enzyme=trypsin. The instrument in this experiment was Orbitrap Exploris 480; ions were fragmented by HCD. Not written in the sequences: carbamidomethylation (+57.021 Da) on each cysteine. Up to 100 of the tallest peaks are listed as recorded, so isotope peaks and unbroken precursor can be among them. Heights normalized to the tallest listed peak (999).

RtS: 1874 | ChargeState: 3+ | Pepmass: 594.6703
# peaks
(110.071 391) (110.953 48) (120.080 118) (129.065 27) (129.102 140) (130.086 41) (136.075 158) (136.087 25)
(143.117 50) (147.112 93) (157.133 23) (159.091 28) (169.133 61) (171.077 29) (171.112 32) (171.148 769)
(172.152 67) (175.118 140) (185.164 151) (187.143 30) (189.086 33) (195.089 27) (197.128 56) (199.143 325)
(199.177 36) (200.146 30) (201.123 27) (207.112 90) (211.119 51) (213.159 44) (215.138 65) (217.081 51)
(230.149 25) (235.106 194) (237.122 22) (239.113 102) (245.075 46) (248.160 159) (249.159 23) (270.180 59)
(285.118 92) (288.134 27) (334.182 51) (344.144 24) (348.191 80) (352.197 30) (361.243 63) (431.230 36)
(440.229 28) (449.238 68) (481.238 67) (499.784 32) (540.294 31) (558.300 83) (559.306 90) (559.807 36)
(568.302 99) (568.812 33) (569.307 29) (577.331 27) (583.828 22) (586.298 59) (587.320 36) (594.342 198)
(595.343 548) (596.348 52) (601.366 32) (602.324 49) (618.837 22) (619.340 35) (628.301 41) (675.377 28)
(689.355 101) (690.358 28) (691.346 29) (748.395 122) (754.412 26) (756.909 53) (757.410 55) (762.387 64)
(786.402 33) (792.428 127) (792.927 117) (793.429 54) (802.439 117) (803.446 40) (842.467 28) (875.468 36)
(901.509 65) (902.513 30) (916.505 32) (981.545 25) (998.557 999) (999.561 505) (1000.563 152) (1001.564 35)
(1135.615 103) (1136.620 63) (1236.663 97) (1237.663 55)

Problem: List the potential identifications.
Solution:
* VVAYITHPVLSGAAVER: 0.99

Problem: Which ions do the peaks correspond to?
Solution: 175.12: y1 | 602.32: y6 | 689.36: y7 | 802.44: y8 | 901.51: y9 | 998.56: y10 | 499.78: y10²⁺ | 1135.62: y11 | 1236.66: y12 | 618.84: y12²⁺ | 675.38: y13²⁺ | 756.91: y14²⁺ | 792.43: y15²⁺ | 199.14: b2 | 270.18: b3 | 559.31: y11-H2O²⁺ | 748.40: y14-NH3²⁺ | 171.15: a2 | 129.07: int(GA) | 143.12: int(VA-CO) | 169.13: int(PV-CO) | 171.11: int(VA) | 185.16: int(VL-CO) | 187.14: int(IT-CO) | 197.13: int(PV) | 201.12: int(LS) | 207.11: int(AY-CO) | 211.12: int(TH-CO) | 213.16: int(VL) | 215.14: int(IT) | 235.11: int(AY) | 239.11: int(TH) | 348.19: int(AYI) | 352.20: int(ITH) | 449.24: int(AYIT) | 110.07: immonium H | 136.08: immonium Y | 172.15: a2 isotope | 200.15: b2 isotope | 559.81: y11-H2O²⁺ isotope | 690.36: y7 isotope | 757.41: y14²⁺ isotope | 792.93: y15²⁺ isotope | 793.43: y15²⁺ 2nd isotope | 803.45: y8 isotope | 902.51: y9 isotope | 999.56: y10 isotope | 1000.56: y10 2nd isotope | 1001.56: y10 3rd isotope | 1136.62: y11 isotope | 1237.66: y12 isotope

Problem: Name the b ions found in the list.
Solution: b2 and b3.

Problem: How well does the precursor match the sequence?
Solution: Using the theoretical m/z of 594.6685, one obtains an error of +3.1 ppm.

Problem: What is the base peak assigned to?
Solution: The peak at m/z 998.557 is the ion y10, which here means the last 10 residues (PVLSGAAVER), charge 1+.

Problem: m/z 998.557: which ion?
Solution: Peak at m/z 998.557, assigned y10: the last 10 residues (PVLSGAAVER), charge 1+.